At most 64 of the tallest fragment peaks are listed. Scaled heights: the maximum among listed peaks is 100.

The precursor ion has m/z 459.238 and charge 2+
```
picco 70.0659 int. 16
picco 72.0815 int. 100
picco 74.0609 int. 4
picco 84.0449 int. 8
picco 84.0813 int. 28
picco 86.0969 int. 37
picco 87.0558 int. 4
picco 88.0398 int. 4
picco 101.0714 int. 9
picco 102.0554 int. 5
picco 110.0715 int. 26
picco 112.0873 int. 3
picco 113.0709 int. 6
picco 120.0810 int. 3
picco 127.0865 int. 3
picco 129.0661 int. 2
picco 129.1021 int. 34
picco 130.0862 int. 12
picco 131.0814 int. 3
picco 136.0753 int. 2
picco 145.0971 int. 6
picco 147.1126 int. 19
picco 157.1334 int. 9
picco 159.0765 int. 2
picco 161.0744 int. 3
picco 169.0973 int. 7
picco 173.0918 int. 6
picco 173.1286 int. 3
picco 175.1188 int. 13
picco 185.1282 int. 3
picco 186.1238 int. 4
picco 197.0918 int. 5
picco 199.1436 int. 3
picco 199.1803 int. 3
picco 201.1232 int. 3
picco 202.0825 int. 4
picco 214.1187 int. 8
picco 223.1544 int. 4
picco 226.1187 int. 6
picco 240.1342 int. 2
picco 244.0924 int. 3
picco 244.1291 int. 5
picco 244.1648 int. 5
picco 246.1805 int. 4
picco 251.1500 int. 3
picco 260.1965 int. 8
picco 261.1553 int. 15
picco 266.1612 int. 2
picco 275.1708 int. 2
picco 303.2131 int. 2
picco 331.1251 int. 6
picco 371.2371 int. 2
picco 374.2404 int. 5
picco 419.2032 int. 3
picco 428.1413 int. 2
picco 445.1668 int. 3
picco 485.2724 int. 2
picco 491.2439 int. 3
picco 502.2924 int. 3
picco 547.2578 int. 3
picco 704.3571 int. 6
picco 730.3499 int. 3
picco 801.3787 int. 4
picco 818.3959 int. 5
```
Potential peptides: {"VNSDQINK": "high, 99%"}
Modifications: none
Formula: C37H64N12O15
Calculated mass: 916.4614 Da
Backbone bonds with an ion: 6 of 7
Order taken from the database: S3-D4
Peaks accounted for: y(1) (147.1126), y(2) (261.1553), y(3) (374.2404), y(4) (502.2924), y(6) (704.3571), y(7) (818.3959), b(2) (214.1187), y(1)-H2O (129.1021), y(1)-NH3 (130.0862), y(2)-NH3 (244.1291), y(4)-NH3 (485.2724), y(7)-NH3 (801.3787), b(2)-NH3 (197.0918), a(2) (186.1238), int(NS) (202.0825), int(DQ) (244.0924), int(SDQ) (331.1251), int(NSDQ) (445.1668), immonium V (72.0815), immonium Q-NH3 (84.0449), immonium K-NH3 (84.0813), immonium L/I (86.0969), immonium N (87.0558), immonium D (88.0398), immonium Q (101.0714)

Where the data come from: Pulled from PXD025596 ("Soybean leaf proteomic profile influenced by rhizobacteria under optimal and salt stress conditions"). Sample from Glycine max. Leaf protein extracted with a plant total protein kit after methanol/acetone washes, tryptic digestion, shotgun LC-MS/MS on Orbitrap, Mascot search against soybean RefSeq. Sample conditions: material: leaf; setting: growth chamber, vermiculite; time: 28 days after planting. The peptides come from proteins digested with trypsin. Note that the instrument was Q Exactive HF.